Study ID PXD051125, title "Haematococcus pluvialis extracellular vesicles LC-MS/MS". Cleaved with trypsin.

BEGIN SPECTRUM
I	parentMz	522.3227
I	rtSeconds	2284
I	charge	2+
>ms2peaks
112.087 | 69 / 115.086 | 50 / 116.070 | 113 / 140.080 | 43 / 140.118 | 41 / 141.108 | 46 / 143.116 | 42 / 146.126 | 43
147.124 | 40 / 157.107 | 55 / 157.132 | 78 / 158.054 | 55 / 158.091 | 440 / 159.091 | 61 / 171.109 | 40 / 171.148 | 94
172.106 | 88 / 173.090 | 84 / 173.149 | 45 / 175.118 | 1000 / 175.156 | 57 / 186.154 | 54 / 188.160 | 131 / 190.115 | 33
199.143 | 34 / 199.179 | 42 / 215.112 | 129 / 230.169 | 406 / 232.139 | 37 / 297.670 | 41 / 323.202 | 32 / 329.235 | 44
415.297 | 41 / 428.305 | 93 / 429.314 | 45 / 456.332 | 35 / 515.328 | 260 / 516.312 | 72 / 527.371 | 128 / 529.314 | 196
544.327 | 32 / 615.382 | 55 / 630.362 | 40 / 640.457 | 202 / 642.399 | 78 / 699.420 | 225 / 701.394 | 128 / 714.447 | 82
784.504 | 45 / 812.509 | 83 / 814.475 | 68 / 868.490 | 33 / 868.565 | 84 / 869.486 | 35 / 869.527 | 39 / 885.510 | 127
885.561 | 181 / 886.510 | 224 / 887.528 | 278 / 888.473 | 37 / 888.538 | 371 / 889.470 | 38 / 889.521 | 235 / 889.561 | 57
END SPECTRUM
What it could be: {"(+229.16)-IADLGLGR": "confident"}
Modifications: a TMT 6/10/11-plex tag on the N-terminus
Calculated mass: 1042.6338 Da
Explained intensity: 44%
Bonds covered: 6 of 7
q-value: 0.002
From protein: cyclin-dependent kinase (HaLaN_06399, A0A699YVX1)
Observed mass: 1042.631 Da
Residues whose order the peaks leave open: A2-D3
Annotation:
mz,ion
112.087,imm R-NH3
157.107,y1-H2O
158.091,y1-NH3
175.118,y1
215.112,y2-NH3
230.169,tag ion
232.139,y2
515.328,y5
529.314,b3
642.399,b4
699.420,b5
701.394,y7
812.509,b6
869.527,b7